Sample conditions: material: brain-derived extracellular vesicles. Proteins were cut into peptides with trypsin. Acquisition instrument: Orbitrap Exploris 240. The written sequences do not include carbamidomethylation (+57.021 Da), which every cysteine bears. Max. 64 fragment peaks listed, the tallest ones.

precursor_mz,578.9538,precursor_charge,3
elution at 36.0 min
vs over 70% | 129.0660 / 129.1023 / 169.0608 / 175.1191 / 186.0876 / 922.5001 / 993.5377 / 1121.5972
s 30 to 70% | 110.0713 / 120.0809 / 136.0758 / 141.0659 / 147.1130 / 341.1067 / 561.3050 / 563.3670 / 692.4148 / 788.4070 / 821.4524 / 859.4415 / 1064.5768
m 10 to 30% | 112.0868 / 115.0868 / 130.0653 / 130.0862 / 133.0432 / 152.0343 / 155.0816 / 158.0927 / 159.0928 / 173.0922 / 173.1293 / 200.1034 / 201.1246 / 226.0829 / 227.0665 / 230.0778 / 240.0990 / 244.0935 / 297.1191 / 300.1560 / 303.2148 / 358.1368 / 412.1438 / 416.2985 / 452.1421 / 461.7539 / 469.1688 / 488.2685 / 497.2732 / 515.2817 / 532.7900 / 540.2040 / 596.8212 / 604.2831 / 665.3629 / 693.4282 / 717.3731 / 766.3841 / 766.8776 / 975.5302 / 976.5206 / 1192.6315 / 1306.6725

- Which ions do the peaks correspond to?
  - y1, 175.1191
- y2, 303.2148
- y3, 416.2985
- y4, 563.3670
- y5, 692.4148
- y6, 821.4524
- y7, 922.5001
- y7²⁺, 461.7539
- y8, 993.5377
- y8²⁺, 497.2732
- y9, 1064.5768
- y9²⁺, 532.7900
- y10, 1121.5972
- y10²⁺, 561.3050
- y11, 1192.6315
- y11²⁺, 596.8212
- y12, 1306.6725
- b2, 186.0876
- y8-H2O, 975.5302
- y8-H2O²⁺, 488.2685
- y14-H2O²⁺, 766.3841
- y14-NH3²⁺, 766.8776
- b2-NH3, 169.0608
- b3-NH3, 297.1191
- b4-NH3, 412.1438
- a2, 158.0927
- int AG, 129.0660
- int AT-H2O, 155.0816
- int AT, 173.0922
- int AGA, 200.1034
- int DN, 230.0778
- int QD, 244.0935
- int QDN, 358.1368
- imm(R-NH3), 112.0868
- imm(F), 120.0809

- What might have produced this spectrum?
  #1 GQQDNAGAATEEFIKR - 99%
Probably mixed in: ADLAAIYHER, charge 2, m/z 579.80; its peaks: b3 300.1560, y4 604.2831, y5 717.3731, y6 788.4070, y7 859.4415